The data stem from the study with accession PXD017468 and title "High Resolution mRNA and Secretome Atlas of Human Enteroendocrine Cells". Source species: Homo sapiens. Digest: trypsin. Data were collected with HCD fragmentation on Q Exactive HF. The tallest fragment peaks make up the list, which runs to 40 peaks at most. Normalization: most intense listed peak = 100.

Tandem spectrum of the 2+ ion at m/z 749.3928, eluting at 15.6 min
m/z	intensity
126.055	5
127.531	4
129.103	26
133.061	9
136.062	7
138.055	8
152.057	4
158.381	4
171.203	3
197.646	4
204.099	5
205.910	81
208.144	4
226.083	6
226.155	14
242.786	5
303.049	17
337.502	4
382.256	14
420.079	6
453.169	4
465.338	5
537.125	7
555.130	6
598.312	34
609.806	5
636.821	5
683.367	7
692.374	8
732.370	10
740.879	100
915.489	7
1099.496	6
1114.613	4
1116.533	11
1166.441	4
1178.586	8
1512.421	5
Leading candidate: KPRPTRAEGSDVAN
Estimated probability: 75%
Alternative assignments: n/a
Measured neutral mass: 1496.771 Da
Fragment annotation: y1 (133.061), y2 (204.099), b2-H2O (208.144), b2 (226.155), b3 (382.256), b11(2+) (598.312), y12(2+) (636.821), b13(2+) (683.367), precursor-NH3(2+) (740.879), y11-NH3 (1099.496), y11 (1116.533), b11-NH3 (1178.586)